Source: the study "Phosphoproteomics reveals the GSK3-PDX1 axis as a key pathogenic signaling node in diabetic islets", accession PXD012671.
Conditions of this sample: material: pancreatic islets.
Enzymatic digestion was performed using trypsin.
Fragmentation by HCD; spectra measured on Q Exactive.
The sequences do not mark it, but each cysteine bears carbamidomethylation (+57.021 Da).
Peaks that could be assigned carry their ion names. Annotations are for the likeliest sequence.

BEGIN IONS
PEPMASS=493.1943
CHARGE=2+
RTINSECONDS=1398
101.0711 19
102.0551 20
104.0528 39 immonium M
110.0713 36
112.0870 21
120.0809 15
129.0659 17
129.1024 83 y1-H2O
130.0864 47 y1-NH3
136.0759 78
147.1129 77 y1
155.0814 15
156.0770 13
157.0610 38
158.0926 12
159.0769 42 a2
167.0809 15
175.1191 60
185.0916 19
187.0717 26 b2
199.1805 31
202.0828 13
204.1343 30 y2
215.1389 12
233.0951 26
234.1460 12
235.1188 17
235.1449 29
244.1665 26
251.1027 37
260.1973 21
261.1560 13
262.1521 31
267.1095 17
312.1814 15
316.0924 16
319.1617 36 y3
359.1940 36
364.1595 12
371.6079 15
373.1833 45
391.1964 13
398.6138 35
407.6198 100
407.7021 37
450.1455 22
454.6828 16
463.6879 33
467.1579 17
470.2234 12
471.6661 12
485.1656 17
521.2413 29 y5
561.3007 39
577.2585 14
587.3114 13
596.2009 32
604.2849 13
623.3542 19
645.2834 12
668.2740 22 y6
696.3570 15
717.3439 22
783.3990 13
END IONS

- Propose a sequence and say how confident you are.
  #1 DAMM(ox)AMN(deam)GK (prob. 95%)

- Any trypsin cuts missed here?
  It has none.